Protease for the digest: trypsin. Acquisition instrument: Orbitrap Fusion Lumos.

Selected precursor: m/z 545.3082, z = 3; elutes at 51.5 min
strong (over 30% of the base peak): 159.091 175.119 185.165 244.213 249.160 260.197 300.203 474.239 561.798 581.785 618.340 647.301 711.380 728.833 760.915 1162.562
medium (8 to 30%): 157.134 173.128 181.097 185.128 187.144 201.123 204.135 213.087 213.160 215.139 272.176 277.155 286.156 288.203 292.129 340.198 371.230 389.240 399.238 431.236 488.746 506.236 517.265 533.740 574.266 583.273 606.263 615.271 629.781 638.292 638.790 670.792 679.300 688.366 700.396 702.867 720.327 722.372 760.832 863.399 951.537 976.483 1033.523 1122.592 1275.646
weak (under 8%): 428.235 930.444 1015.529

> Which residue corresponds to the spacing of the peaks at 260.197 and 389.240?
Between the peaks lies a gap of 129.043, matching glutamate (E), for which the residue mass is 129.043.

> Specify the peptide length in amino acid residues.
13 residues.

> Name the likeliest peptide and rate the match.
IVWIHREPVDEIK
Estimated confidence: almost certain

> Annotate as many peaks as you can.
159.09: imm(W), 185.17: a2, 213.16: b2, 260.20: y2, 371.23: y3-H2O, 389.24: y3, 399.24: b3, 561.80: y9 2+, 618.34: y10 2+, 702.87: y11-NH3 2+, 711.38: y11 2+, 760.92: y12 2+, 1122.59: y9

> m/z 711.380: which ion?
mz=711.380; ion=y11 2+; description=the last 11 residues (WIHREPVDEIK), charge 2+

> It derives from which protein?
Sulfotransferase (EHI_140740, C4M3P6), residues 289 to 301.